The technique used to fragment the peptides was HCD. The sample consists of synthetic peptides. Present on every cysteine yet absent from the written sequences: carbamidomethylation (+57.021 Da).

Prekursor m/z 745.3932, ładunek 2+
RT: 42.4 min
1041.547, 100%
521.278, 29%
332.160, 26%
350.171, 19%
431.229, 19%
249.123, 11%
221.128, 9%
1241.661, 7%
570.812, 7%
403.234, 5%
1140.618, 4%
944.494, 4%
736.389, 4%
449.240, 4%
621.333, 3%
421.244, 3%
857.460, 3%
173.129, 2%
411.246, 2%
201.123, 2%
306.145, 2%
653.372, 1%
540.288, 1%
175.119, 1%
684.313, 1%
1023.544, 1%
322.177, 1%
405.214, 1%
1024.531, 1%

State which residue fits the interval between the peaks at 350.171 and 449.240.
The gap comes to 99.069. The residue that fits is valine (V), residue mass 99.068.

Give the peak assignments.
175.119 y1 +R, 411.246 y3 +HV, 540.288 y4 +E, 653.372 y5 +L, 857.460 y7 +GF, 944.494 y8 +S, 1041.547 y9 +P, 521.278 y9++, 1140.618 y10 +V, 570.812 y10++, 1241.661 y11 +T, 621.333 y11++, 249.123 b2 +TF, 350.171 b3 +T, 449.240 b4 +V, 1023.544 y9-H2O, 332.160 b3-H2O, 431.229 b4-H2O, 221.128 a2, 322.177 a3, 421.244 a4, 736.389 precursor-H2O++, 173.129 internal TV-CO, 201.123 internal TV, 405.214 internal SGFL

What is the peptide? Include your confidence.
TFTVPSGFLEHVR
Confidence: 99%

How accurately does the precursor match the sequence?
Calculated m/z 745.3935 implies an error of -0.4 ppm.